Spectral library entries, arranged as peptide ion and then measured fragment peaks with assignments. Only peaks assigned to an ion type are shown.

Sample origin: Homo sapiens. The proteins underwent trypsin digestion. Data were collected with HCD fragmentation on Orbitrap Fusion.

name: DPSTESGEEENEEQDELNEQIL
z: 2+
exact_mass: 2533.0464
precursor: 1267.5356
mz: [616.330,1061.393,373.245,485.235,803.304,1304.476,372.152,932.347,729.413,530.209,1259.019,1433.520,502.286,1175.434,617.242,1101.537,598.321,1230.586,973.483,355.235,245.186,858.458,1561.571]
relInt: [100,94,91,83,82,80,72,70,69,69,47,45,43,43,42,37,34,34,31,31,30,25,23]
ann: ["y5","b10","y3","int(LNEQ)","b8","b12","int(NEQ)","b9","y6","b5","prec-NH3^2","b13","y4","b11","b6","y9","y5-H2O","y10","y8","y3-H2O","y2","y7","b14"]
How sure: 99%